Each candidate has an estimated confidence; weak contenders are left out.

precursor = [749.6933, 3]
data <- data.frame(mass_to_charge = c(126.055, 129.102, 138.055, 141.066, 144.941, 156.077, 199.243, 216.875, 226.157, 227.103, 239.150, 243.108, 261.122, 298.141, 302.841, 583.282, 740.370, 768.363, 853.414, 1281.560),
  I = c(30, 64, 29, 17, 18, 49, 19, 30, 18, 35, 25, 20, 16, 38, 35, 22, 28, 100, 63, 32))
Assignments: 156.077 [y1], 227.103 [internal PE], 239.150 [b2-NH3], 243.108 [y2], 298.141 [internal PEA], 583.282 [b5], 740.370 [a7], 768.363 [b7], 853.414 [y7], 1281.560 [b12]
Best hit: VRPDDGQPEASELPKQEQSH (90%)
Modified residues: none; Formula: C93H147N29O36; Error: +0.8 ppm; Bonds covered: 6 of 19; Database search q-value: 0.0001; Termini: one end was not made by the enzyme; Residues the ladder does not order: V1-D5, G6-Q7, P8-E12, P14-Q18

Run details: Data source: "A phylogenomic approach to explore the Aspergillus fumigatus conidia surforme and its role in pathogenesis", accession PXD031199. Conditions of this sample: material: conidial surface peptides (trypsin shaving); medium: potato dextrose agar. Cleaved with trypsin. Instrument for these spectra: Q Exactive HF.